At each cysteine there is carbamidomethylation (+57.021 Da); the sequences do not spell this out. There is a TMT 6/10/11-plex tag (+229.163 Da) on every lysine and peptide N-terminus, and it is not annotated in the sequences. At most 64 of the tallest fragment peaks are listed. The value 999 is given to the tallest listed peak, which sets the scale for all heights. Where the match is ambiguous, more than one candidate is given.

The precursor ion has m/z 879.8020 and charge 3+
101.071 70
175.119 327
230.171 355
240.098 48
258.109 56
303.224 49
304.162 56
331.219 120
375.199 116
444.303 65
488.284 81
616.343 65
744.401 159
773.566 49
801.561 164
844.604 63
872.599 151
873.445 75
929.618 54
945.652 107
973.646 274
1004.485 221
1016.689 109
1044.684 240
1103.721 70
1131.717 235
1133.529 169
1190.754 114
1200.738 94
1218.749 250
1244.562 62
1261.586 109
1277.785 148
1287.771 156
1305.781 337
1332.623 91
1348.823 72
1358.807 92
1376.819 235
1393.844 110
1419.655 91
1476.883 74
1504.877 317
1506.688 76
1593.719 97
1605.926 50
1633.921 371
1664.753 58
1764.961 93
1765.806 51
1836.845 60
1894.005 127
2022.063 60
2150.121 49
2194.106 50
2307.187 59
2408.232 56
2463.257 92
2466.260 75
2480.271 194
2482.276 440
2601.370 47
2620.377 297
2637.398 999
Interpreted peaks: 101.071 [Q immonium]; 175.119 [y1]; 230.171 [whole tag]; 240.098 [QE-H2O internal]; 258.109 [QE internal]; 303.224 [a1]; 304.162 [y2]; 331.219 [b1]; 375.199 [y3]; 444.303 [b2]; 488.284 [y4]; 616.343 [y5]; 744.401 [y6]; 773.566 [a3]; 801.561 [b3]; 844.604 [a4]; 872.599 [b4]; 873.445 [y7]; 945.652 [a5]; 973.646 [b5]; 1004.485 [y8]; 1016.689 [a6]; 1044.684 [b6]; 1103.721 [a7]; 1131.717 [b7]; 1133.529 [y9]; 1190.754 [a8]; 1200.738 [b8-H2O]; 1218.749 [b8]; 1244.562 [y10-NH3]; 1261.586 [y10]; 1277.785 [a9]; 1287.771 [b9-H2O]; 1305.781 [b9]; 1332.623 [y11]; 1348.823 [a10]; 1358.807 [b10-H2O]; 1376.819 [b10]; 1419.655 [y12]; 1476.883 [a11]; 1504.877 [b11]; 1506.688 [y13]; 1593.719 [y14]; 1605.926 [a12]; 1633.921 [b12]; 1664.753 [y15]; 1764.961 [b13]; 1765.806 [y16]; 1836.845 [y17]; 1894.005 [b14]; 2022.063 [b15]; 2150.121 [b16]; 2194.106 [y18]; 2307.187 [y19]; 2637.398 [parent]
First choice: TLKATASSSAQEMEQQLAER
Assignment confidence: very strong
Chemical formula: C104[13C]8H191N29[15N]2O39S
Monoisotopic mass: 2636.3845 Da
Explained intensity: 85%
Cleavages seen: 19 of 19
Order not shown by the fragments: none

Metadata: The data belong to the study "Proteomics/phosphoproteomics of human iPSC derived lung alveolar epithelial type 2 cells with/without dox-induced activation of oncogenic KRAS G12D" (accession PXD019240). The analysed material came from Homo sapiens. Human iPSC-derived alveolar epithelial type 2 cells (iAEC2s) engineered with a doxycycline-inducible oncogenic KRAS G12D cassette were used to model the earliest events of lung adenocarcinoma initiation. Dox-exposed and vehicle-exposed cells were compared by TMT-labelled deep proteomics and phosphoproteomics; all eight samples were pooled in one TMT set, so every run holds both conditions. The sample: strain: iPSC line with NKX2-1 GFP and SFTPC tdTomato reporters; material: iPSC-derived alveolar epithelial type 2 cells; genotype: doxycycline-inducible KRAS G12D in AAVS1; extract: whole proteome; tmt mix: doxycycline vs vehicle. Digest: trypsin. MS instrument: Q Exactive HF-X. Processing: isotope clusters collapsed and converted to charge 1; other peaks left as measured.